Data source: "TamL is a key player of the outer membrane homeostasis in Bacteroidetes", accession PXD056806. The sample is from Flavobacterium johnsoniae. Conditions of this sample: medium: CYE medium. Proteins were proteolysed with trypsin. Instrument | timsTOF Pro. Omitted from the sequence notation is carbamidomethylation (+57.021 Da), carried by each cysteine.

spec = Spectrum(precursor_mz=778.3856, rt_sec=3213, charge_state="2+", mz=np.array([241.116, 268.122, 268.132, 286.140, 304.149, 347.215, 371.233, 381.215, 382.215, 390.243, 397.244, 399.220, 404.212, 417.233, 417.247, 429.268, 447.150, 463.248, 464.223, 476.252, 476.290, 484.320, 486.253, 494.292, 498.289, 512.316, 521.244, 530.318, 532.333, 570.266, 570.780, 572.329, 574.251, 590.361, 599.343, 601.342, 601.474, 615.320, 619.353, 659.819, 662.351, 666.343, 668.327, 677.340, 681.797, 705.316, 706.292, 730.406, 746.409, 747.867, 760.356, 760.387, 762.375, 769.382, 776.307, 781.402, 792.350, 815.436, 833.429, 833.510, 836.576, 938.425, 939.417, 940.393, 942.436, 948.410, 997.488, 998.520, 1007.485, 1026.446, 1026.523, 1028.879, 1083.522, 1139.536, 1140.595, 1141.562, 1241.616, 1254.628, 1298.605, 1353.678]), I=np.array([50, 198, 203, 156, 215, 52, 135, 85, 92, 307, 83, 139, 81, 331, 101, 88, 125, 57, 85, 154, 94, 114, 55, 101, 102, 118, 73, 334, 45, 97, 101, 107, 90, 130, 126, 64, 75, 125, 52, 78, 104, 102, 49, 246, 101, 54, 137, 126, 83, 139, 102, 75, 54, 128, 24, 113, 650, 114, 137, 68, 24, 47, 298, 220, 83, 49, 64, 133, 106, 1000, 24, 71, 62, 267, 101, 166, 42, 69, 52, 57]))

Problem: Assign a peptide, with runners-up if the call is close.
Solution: TTTIISFSNDETAR (almost certain)

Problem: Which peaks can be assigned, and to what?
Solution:
286.14,b(3)-H2O
304.15,b(3)
399.22,b(4)-H2O
417.23,b(4)
429.27,int TTII
476.25,y(4)
512.32,b(5)-H2O
530.32,b(5)
570.27,y(10)^2+
574.25,y(5)-NH3
599.34,b(6)-H2O
668.33,y(12)-H2O^2+
677.34,y(12)^2+
705.32,y(6)
746.41,b(7)-H2O
769.38,precursor-H2O^2+
792.35,y(7)
833.43,b(8)-H2O
939.42,y(8)
1026.45,y(9)
1139.54,y(10)
1353.68,y(12)

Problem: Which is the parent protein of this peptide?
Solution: ornithine aminotransferase (BKM63_22545, A0A1J7CDK2), residues 153 to 166 (shared; other genes: 1).

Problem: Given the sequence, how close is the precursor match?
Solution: The error is +2.6 ppm, given a calculated m/z of 778.3836.